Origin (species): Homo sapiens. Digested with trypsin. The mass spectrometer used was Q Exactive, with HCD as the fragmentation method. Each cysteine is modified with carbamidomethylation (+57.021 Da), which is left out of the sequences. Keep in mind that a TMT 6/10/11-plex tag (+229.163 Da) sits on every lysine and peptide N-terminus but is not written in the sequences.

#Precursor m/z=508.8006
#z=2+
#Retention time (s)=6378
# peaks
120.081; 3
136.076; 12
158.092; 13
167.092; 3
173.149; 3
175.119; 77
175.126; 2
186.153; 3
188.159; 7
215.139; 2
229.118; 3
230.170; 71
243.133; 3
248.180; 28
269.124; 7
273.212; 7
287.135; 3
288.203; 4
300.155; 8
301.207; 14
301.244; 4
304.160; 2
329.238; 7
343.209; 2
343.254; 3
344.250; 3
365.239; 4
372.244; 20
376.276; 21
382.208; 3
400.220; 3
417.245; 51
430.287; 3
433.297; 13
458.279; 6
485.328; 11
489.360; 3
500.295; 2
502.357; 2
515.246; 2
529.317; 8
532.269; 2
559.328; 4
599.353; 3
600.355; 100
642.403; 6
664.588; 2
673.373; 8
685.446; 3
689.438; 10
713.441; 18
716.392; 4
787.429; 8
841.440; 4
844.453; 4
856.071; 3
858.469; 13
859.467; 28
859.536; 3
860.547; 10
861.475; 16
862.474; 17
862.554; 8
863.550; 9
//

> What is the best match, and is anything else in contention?
AALDLER (very high, 99%)

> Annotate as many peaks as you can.
y1: 175.12
y2: 304.16
y3: 417.25
y4: 532.27
y6: 716.39
b1: 301.21
b2: 372.24
b3: 485.33
b4: 600.36
b5: 713.44
y1-NH3: 158.09
y2-NH3: 287.14
y3-NH3: 400.22
y4-NH3: 515.25
a1: 273.21
a2: 344.25
a5: 685.45
internal-LE-CO: 215.14
internal-LD: 229.12
internal-LE: 243.13
internal-ALD: 300.16
whole tag: 230.17

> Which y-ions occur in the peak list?
y1, y2, y3, y4 and y6.